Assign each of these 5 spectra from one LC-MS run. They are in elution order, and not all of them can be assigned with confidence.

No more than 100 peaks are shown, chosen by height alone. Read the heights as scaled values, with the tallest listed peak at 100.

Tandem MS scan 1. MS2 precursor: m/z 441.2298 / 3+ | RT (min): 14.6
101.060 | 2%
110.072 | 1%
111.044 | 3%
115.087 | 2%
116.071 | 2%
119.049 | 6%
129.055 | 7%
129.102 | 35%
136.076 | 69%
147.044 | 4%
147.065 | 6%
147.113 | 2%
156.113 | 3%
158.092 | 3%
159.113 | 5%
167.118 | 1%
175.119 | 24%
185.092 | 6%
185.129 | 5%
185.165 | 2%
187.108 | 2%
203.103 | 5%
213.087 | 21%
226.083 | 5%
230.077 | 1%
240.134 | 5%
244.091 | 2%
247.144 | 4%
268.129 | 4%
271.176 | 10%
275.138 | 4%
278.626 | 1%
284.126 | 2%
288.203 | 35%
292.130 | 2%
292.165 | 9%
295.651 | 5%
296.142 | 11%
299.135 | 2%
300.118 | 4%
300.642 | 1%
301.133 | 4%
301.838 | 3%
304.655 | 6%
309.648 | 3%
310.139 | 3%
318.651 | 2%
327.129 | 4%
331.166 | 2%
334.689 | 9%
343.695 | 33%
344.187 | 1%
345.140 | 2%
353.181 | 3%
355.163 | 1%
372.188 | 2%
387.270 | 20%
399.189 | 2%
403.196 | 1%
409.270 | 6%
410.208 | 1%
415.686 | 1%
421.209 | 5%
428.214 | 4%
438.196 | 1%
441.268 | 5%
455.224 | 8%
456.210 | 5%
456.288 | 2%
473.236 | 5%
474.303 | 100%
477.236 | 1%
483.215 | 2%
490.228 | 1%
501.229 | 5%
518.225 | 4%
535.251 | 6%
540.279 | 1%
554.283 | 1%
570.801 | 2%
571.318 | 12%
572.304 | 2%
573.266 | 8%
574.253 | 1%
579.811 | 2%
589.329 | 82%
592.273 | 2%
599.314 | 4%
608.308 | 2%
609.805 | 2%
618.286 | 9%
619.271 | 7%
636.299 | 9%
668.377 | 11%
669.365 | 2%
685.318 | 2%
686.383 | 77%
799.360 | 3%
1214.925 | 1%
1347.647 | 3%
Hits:
* YKENTPDSVIR	99%
What each peak is:
  175.119 y1 +R
  288.203 y2 +I
  387.270 y3 +V
  474.303 y4 +S
  589.329 y5 +D
  686.383 y6 +P
  343.695 y6²⁺
  579.811 y10²⁺
  292.165 b2 +YK
  421.209 b3 +E
  535.251 b4 +N
  268.129 b4²⁺
  636.299 b5 +T
  318.651 b5²⁺
  158.092 y1-NH3
  271.176 y2-NH3
  456.288 y4-H2O
  571.318 y5-H2O
  572.304 y5-NH3
  668.377 y6-H2O
  334.689 y6-H2O²⁺
  570.801 y10-H2O²⁺
  275.138 b2-NH3
  403.196 b3-H2O
  518.225 b4-NH3
  618.286 b5-H2O
  619.271 b5-NH3
  309.648 b5-H2O²⁺
  310.139 b5-NH3²⁺
  415.686 b7-H2O²⁺
  159.113 int. SV-CO
  185.092 int. PD-CO
  187.108 int. SV
  213.087 int. PD
  226.083 int. EN-H2O
  244.091 int. EN
  300.118 int. PDS
  327.129 int. ENT-H2O
  345.140 int. ENT
  372.188 int. KEN
  399.189 int. PDSV
  473.236 int. KENT
  136.076 immonium Y

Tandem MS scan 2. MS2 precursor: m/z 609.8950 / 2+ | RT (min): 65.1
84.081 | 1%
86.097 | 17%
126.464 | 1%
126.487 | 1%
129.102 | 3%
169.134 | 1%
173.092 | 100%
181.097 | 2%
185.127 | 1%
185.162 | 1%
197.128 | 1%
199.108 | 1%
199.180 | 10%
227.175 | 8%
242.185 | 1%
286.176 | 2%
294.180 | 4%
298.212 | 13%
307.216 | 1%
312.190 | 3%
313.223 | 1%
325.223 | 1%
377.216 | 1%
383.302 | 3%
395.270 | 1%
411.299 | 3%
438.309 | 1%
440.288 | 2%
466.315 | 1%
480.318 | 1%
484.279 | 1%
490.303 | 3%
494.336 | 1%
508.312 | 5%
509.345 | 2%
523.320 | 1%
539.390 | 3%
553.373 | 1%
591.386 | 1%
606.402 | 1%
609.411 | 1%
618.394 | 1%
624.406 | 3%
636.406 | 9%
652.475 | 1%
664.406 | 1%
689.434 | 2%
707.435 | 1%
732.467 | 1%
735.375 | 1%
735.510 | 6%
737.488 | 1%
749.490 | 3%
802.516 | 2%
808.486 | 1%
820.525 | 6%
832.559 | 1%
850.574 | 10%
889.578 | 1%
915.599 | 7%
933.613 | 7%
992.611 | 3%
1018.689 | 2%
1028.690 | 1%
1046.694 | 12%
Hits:
* ILALKPVPTLPG	99%
What each peak is:
  173.092 y2 +PG
  286.176 y3 +L
  484.279 y5 +PT
  808.486 y8 +KPV
  992.611 y10 +AL
  227.175 b2 +IL
  298.212 b3 +A
  411.299 b4 +L
  539.390 b5 +K
  735.510 b7 +PV
  832.559 b8 +P
  933.613 b9 +T
  1046.694 b10 +L
  915.599 b9-H2O
  1028.690 b10-H2O
  199.180 a2
  383.302 a4
  169.134 int. PV-CO
  181.097 int. PT-H2O
  185.127 int. LA
  197.128 int. PV
  199.108 int. PT
  242.185 int. LK
  294.180 int. PVP
  312.190 int. PTL
  313.223 int. ALK
  325.223 int. KPV
  438.309 int. LKPV
  508.312 int. PVPTL
  84.081 immonium K-NH3
  86.097 immonium L/I

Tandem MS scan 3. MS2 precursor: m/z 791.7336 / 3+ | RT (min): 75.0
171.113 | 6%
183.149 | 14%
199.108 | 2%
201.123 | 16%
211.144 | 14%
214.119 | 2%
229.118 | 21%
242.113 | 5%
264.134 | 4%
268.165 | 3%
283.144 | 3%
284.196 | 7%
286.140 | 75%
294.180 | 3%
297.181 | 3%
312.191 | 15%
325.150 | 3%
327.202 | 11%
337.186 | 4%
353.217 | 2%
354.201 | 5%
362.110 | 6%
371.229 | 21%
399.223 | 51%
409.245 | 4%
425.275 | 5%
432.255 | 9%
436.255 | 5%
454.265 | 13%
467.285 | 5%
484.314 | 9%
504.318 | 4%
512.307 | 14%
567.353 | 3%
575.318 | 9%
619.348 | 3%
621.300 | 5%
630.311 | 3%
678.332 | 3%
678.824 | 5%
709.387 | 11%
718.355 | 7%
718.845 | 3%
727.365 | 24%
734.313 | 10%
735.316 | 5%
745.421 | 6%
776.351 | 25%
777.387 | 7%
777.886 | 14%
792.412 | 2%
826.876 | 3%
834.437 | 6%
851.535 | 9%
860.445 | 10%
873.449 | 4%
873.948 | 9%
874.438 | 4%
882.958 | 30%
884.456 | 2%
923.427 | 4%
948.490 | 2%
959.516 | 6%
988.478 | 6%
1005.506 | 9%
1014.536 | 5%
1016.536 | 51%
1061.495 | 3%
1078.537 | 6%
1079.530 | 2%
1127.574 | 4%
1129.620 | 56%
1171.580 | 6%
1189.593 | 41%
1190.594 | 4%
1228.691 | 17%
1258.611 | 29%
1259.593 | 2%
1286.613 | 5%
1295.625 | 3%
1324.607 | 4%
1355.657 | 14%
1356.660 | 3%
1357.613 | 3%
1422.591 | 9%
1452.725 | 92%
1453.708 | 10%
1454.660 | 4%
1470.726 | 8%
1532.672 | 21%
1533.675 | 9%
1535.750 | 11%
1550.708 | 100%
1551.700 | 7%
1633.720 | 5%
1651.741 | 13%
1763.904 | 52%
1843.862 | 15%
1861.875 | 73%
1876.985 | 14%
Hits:
* DLGLLPLTPPS[Phospho]PSGNTNSQTRK	95%
What each peak is:
  619.348 y5
  834.437 y7 +TN
  948.490 y8 +N
  1005.506 y9 +G
  1189.593 y11 +PS
  1550.708 y14 +PPS[Phospho]
  1651.741 y15 +T
  1861.875 y17 +PL
  229.118 b2 +DL
  286.140 b3 +G
  399.223 b4 +L
  512.307 b5 +L
  988.478 y9-NH3
  1171.580 y11-H2O
  1258.611 y12-H3PO4
  1355.657 y13-H3PO4
  678.332 y13-H3PO4²⁺
  1452.725 y14-H3PO4
  1532.672 y14-H2O
  1633.720 y15-H2O
  777.387 y15-H3PO4²⁺
  1763.904 y17-H3PO4
  1843.862 y17-H2O
  1876.985 y18-H3PO4
  201.123 a2
  371.229 a4
  484.314 a5
  171.113 int. LG
  183.149 int. LP-CO
  199.108 int. TP
  211.144 int. LP
  242.113 int. PSG
  284.196 int. LGL
  294.180 int. PLT-H2O
  312.191 int. PLT
  362.110 int. PPS[Phospho]
  409.245 int. PLTP
  425.275 int. LPLT
  1190.594 y11 13C
  1356.660 y13-H3PO4 13C
  1533.675 y14-H2O 13C
  1551.700 y14 13C

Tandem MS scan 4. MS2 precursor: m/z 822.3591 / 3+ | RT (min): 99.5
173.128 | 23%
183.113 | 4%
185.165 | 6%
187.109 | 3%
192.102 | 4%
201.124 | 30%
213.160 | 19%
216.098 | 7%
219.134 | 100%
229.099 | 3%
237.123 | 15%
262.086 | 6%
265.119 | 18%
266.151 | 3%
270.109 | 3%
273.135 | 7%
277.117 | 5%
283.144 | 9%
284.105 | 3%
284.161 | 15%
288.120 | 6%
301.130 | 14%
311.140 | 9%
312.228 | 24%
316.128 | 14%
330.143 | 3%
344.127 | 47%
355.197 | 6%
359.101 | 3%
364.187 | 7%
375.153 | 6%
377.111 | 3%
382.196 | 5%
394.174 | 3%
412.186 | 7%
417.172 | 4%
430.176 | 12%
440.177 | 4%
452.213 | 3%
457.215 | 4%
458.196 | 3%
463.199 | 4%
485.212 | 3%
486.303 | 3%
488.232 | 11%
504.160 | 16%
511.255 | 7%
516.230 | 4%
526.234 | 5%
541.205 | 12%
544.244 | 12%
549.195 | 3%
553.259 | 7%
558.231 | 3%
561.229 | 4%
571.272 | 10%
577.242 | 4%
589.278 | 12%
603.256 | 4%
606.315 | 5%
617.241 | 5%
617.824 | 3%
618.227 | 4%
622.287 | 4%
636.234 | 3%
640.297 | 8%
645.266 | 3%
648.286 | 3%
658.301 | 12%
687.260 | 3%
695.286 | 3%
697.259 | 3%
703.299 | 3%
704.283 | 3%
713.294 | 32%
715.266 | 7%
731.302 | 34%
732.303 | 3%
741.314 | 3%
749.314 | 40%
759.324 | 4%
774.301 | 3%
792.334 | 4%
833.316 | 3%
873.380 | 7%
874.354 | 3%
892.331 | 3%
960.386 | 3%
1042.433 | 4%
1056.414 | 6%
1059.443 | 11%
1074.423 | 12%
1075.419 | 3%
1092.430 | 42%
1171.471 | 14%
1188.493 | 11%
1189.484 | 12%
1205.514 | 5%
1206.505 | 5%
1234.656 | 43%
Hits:
* LSTADTC[Carbamidomethyl]PMDLSSQNWEFYTV	90%
What each peak is:
  219.134 y2 +TV
  382.196 y3 +Y
  658.301 y5 +EF
  201.124 b2 +LS
  488.232 b5 +TAD
  589.278 b6 +T
  749.314 b7 +C[Carbamidomethyl]
  1092.430 b10 +PMD
  1205.514 b11 +L
  364.187 y3-H2O
  511.255 y4-H2O
  640.297 y5-H2O
  183.113 b2-H2O
  284.161 b3-H2O
  355.197 b4-H2O
  571.272 b6-H2O
  731.302 b7-H2O
  1074.423 b10-H2O
  173.128 a2
  270.109 int. TAD-H2O
  288.120 int. TAD
  344.127 int. PMD
  359.101 int. DTC[Carbamidomethyl]-H2O
  375.153 int. STAD
  377.111 int. DTC[Carbamidomethyl]
  394.174 int. FYT-H2O
  412.186 int. FYT
  417.172 int. SSQN
  440.177 int. EFY
  463.199 int. WEF
  504.160 int. C[Carbamidomethyl]PMD
  544.244 int. PMDLS
  558.231 int. QNWE
  577.242 int. NWEF
  732.303 b7-H2O 13C
  1075.419 b10-H2O 13C

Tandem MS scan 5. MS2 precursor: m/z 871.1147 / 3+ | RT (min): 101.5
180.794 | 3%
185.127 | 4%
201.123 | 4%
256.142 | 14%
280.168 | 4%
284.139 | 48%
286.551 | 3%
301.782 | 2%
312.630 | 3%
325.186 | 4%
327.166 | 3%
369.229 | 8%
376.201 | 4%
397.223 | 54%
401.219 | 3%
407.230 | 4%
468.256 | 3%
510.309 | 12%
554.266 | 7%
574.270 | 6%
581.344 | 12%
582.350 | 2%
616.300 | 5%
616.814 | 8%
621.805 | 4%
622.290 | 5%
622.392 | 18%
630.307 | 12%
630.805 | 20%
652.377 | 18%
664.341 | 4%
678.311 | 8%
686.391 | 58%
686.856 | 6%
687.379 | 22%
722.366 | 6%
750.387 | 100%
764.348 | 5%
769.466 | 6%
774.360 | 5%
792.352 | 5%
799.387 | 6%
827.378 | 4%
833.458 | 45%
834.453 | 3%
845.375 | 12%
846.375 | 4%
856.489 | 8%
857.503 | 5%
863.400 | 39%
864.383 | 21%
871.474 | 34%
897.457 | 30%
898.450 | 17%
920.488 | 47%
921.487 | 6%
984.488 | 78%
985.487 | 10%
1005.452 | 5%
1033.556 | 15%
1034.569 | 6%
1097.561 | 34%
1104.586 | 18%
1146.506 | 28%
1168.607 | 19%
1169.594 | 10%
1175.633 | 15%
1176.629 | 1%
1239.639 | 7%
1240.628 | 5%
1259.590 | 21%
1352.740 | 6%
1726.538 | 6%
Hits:
* ANKM[Oxidation]DSTVPWIIAAISFPVM[Dioxidation]MLK	45%
* ANKM[Oxidation]DSTVPWIIAAISFPVMM[Dioxidation]LK	45%
What each peak is for the leading candidate:
  554.266 y4
  327.166 y5²⁺ +V
  750.387 y6 +P
  897.457 y7 +F
  984.488 y8 +S
  1097.561 y9 +I
  1168.607 y10 +A
  1239.639 y11 +A
  1352.740 y12 +I
  863.400 b8
  1146.506 b10 +PW
  1259.590 b11 +I
  630.307 b11²⁺
  686.856 b12²⁺ +I
  722.366 b13²⁺ +A
  799.387 b8-CH4SO
  845.375 b8-H2O
  621.805 b11-NH3²⁺
  185.127 int. IA
  201.123 int. TV
  256.142 int. PW-CO
  284.139 int. PW
  397.223 int. PWI
  510.309 int. PWII
  581.344 int. PWIIA
  652.377 int. PWIIAA
  582.350 int. PWIIA 13C
  846.375 b8-H2O 13C
  985.487 y8 13C

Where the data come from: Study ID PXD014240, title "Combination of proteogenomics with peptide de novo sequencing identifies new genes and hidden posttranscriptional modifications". This sample is of Sordaria macrospora origin. Sample details: strain: R19027 (wild type); genotype: wild type; genome: PRJNA391581; material: mycelium; time: 7 days; medium: BMM liquid medium; method: trypsin digestion, pH 8. Proteolysis was carried out with trypsin.